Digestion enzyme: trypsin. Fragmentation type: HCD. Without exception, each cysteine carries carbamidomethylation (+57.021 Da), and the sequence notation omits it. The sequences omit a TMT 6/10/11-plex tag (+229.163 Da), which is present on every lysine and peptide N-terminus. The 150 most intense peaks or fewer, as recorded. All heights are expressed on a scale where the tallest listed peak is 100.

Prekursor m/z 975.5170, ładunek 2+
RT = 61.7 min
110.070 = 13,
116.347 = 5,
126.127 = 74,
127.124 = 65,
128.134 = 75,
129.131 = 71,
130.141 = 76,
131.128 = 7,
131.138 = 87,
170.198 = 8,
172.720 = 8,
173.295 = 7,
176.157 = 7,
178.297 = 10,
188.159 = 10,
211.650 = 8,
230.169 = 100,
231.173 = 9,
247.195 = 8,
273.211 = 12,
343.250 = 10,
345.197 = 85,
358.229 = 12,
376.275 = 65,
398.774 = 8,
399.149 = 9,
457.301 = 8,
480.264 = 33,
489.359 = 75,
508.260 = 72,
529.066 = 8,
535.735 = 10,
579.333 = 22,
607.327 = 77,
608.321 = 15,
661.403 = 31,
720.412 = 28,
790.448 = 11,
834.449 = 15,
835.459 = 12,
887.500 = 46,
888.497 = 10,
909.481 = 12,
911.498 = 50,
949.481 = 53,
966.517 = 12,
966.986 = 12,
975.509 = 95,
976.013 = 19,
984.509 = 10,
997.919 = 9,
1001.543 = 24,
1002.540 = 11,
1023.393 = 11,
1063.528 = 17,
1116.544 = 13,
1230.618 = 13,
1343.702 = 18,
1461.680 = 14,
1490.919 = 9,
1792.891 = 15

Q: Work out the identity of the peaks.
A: y1 376.275, y2 489.359, y4 661.403, y5 790.448, y6 887.500, y7 1001.543, y9 1230.618, y10 1343.702, b1 345.197, b2 508.260, b3 607.327, b4 720.412, b5 834.449, b6 949.481, b7 1063.528, b11 1461.680, y7-NH3 984.509, a2 480.264, a3 579.333, precursor-H2O++ 966.517, precursor++ 975.509, internal-PEGD 399.149, intact tag 230.169, reporter ion 126.127, reporter ion 127.124, reporter ion 128.134, reporter ion 129.131, reporter ion 130.141, reporter ion 131.138, intact tag isotope 231.173, b5 isotope 835.459, y6 isotope 888.497, precursor++ isotope 976.013, y7 isotope 1002.540

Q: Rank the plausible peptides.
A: {"DYVLNDNPEGDLK": "99%"}